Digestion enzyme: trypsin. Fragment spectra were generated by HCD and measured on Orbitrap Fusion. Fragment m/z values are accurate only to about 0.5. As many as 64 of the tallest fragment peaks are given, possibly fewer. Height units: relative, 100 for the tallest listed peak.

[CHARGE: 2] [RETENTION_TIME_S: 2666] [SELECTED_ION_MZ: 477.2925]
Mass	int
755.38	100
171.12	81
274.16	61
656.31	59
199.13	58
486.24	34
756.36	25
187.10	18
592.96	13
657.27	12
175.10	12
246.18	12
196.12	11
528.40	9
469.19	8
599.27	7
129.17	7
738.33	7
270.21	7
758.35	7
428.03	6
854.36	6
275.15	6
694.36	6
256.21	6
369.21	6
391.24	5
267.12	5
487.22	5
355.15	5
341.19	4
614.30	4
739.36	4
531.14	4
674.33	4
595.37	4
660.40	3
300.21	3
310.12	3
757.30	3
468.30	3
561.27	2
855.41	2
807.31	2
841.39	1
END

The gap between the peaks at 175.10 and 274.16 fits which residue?
Peak-to-peak difference 99.06; matches valine (V), residue mass 99.07.

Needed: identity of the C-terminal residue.
R, arginine.

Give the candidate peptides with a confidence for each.
* VVVGLPDVR (high)

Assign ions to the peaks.
y(1) 175.10
y(2) 274.16
y(4) 486.24
y(5) 599.27
y(5)(2+) 300.21
y(6) 656.31
y(7) 755.38
b(2) 199.13
b(4) 355.15
y(2)-H2O 256.21
y(4)-NH3 469.19
y(7)-NH3 738.33
a(2) 171.12
a(3) 270.21
y(4) 13C 487.22
y(6) 13C 657.27
y(7) 13C 756.36

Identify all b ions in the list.
b2 and b4.